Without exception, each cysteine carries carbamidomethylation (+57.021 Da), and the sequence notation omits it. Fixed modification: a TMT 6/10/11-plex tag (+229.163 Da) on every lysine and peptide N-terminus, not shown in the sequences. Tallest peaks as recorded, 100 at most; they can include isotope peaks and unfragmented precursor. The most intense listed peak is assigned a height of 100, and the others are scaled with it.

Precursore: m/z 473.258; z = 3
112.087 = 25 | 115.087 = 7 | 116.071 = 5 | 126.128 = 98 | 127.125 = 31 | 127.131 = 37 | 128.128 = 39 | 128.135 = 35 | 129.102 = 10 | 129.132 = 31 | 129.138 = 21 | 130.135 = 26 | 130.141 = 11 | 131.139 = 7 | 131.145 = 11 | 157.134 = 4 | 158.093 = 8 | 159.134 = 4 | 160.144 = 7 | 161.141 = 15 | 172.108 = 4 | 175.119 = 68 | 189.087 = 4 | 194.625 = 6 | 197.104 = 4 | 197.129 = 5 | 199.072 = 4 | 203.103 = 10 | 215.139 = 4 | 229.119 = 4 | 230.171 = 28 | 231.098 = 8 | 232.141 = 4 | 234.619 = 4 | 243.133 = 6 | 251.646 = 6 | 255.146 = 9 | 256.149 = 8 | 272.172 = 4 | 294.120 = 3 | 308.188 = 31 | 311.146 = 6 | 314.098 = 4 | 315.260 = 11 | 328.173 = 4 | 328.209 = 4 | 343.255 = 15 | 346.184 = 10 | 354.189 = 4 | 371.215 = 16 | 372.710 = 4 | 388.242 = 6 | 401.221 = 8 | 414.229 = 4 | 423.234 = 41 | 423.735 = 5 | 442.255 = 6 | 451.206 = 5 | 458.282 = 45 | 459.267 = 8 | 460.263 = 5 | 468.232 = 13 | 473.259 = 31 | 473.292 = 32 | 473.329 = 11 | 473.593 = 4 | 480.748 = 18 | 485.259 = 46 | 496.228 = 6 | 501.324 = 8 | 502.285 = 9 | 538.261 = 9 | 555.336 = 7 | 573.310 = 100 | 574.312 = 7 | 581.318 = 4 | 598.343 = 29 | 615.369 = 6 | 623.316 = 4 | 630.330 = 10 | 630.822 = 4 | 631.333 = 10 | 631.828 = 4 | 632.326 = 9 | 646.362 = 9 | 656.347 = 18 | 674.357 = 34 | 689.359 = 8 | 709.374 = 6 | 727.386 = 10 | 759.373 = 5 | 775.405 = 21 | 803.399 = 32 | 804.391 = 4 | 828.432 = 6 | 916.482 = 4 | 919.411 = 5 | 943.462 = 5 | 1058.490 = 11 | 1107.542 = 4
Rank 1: LDDTELNGRR - secure
Mods: only the fixed ones; Calculated monoisotopic mass: 1416.7524 Da; Bond coverage: 8 of 9; Protein match: Serine-arginine protein 55 (B52, P26686); Observed mass: 1416.752 Da
Ions assigned: y1 +R = 175.119; y3 +GR = 388.242; y3++ = 194.625; y4 +N = 502.285; y4++ = 251.646; y5 +L = 615.369; y5++ = 308.188; y6++ +E = 372.710; y7++ +T = 423.234; y8++ +D = 480.748; y9++ +D = 538.261; b1 +L = 343.255; b2 +D = 458.282; b3 +D = 573.310; b4 +T = 674.357; b5 +E = 803.399; b6 +L = 916.482; y1-NH3 = 158.093; y3-NH3 = 371.215; y4-NH3 = 485.259; y4-NH3++ = 243.133; y5-NH3 = 598.343; y6-NH3 = 727.386; y7-NH3 = 828.432; y7-H2O++ = 414.229; y8-NH3 = 943.462; y9-NH3 = 1058.490; b4-H2O = 656.347; a1 = 315.260; a4 = 646.362; a5 = 775.405; parent+++ = 473.259; internal TE-CO = 203.103; internal TE = 231.098; internal NGR = 328.173; immonium R-NH3 = 112.087; tag ion = 230.171; tag reporter = 126.128; tag reporter = 127.125; tag reporter = 127.131; tag reporter = 128.128; tag reporter = 128.135; tag reporter = 129.132; tag reporter = 129.138; tag reporter = 130.135; tag reporter = 130.141; tag reporter = 131.139; tag reporter = 131.145; y7++ iso1 = 423.735; parent+++ iso1 = 473.593; b3 iso1 = 574.312

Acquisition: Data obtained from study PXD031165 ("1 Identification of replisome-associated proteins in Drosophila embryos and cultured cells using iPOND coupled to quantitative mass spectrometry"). Taxonomy: Drosophila melanogaster. Sample conditions: extract: iPOND streptavidin pull-down of EdU-labelled nascent chromatin; multiplexed conditions: EdU pulse and thymidine chase replicates. The digesting enzyme was trypsin. Fragmentation mode: HCD.